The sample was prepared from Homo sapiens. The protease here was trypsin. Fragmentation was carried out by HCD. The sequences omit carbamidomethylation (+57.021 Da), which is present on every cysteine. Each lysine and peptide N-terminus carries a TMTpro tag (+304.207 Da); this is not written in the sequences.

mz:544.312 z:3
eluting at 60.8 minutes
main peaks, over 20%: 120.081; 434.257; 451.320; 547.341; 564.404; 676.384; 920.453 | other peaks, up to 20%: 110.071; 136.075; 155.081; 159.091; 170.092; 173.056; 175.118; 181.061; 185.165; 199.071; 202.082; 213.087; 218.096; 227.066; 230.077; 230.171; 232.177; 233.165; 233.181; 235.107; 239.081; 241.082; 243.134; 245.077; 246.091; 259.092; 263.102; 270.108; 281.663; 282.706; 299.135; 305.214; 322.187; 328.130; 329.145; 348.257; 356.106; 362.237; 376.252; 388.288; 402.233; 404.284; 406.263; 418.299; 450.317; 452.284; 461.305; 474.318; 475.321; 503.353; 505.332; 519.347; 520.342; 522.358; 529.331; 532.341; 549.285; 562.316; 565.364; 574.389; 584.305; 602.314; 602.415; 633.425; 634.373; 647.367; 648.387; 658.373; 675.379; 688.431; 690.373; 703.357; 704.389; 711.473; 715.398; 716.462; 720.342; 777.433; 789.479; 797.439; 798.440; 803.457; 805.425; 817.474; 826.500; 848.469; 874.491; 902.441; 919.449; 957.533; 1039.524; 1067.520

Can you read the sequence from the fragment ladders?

At charge 3+, a precursor m/z of 544.312 gives a neutral mass of 1629.914 Da.

y series | from C-terminus | start H2O + H+ (19.018):
y1 451.320: +432.302 = K(+304.21)
y2 564.404: +113.084 = L/I
y3 711.473: +147.069 = F
y4 826.500: +115.027 = D
End of the y ladder to MH+: 804.42 = a gap, left open

b series, reading in from the N-terminus, initial value a proton (1.007):
b1 434.257: +433.250 = E with the terminal +304.21
b2 547.341: +113.084 = L/I
b3 676.384: +129.043 = E
b4 805.425: +129.041 = E
b5 920.453: +115.028 = D
b6 1067.520: +147.067 = F
Gap between the last b ion and the whole peptide (MH+, less water): 545.39 = a mass that would fit K(+304.21) + L/I

Result: ELEEDFIK, 1629.911 Da (calculated). Telling L from I takes more than these masses.

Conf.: secure
Annotated peaks:
- F immonium, 120.081
- int. ED-H2O, 227.066
- int. DF-CO, 235.107
- int. EE-H2O, 241.082
- int. LE, 243.134
- int. ED, 245.077
- int. EE, 259.092
- int. DF, 263.102
- y2^2, 282.706
- cleaved tag, 305.214
- a1, 406.263
- b1, 434.257
- y1, 451.320
- a2, 519.347
- b2-H2O, 529.331
- b2, 547.341
- y2, 564.404
- a3, 648.387
- b3-H2O, 658.373
- b3, 676.384
- y3, 711.473
- a4, 777.433
- b4, 805.425
- y4, 826.500
- b5-H2O, 902.441
- b5, 920.453
- a6, 1039.524
- b6, 1067.520